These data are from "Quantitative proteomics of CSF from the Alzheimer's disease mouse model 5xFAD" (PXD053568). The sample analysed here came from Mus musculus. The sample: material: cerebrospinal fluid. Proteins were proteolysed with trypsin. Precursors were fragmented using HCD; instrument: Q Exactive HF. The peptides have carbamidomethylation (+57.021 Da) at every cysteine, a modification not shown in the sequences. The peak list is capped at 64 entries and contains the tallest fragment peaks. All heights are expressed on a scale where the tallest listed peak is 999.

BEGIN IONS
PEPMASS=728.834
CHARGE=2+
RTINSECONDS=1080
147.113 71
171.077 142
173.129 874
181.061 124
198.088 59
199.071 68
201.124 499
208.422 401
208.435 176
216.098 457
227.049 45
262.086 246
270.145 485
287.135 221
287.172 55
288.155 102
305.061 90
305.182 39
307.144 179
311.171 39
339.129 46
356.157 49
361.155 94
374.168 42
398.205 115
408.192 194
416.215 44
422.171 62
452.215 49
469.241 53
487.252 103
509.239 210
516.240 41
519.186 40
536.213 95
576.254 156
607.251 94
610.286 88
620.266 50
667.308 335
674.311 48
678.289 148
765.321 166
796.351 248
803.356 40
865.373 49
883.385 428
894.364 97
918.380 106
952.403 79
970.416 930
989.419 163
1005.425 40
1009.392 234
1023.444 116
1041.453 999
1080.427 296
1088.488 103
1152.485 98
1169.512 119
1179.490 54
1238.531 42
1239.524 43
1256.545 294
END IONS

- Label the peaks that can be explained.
  - 147.11: y(1)
- 173.13: a(2)
- 198.09: internal SQ-H2O
- 201.12: b(2)
- 216.10: internal SQ
- 262.09: internal TC
- 270.15: b(3)-H2O
- 287.14: internal SQA
- 288.16: b(3)
- 307.14: y(2)
- 374.17: internal SQAS
- 398.21: b(4)-H2O
- 408.19: y(3)
- 416.22: b(4)
- 469.24: b(5)-H2O
- 487.25: b(5)
- 509.24: y(4)
- 576.25: y(11)-H2O^2
- 610.29: y(5)
- 620.27: y(12)-NH3^2
- 667.31: y(6)
- 796.35: y(7)
- 865.37: y(8)-H2O
- 883.39: y(8)
- 952.40: y(9)-H2O
- 970.42: y(9)
- 1023.44: y(10)-H2O
- 1041.45: y(10)
- 1152.49: y(11)-NH3
- 1169.51: y(11)
- 1238.53: y(12)-H2O
- 1239.52: y(12)-NH3
- 1256.55: y(12)

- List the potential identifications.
  1) SLSQASSEGTTTCK (0.99)

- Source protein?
  Gamma-interferon-inducible lysosomal thiol reductase (Ifi30, Q9ESY9), residues 28 to 41.

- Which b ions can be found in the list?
  b2, b3, b4 and b5.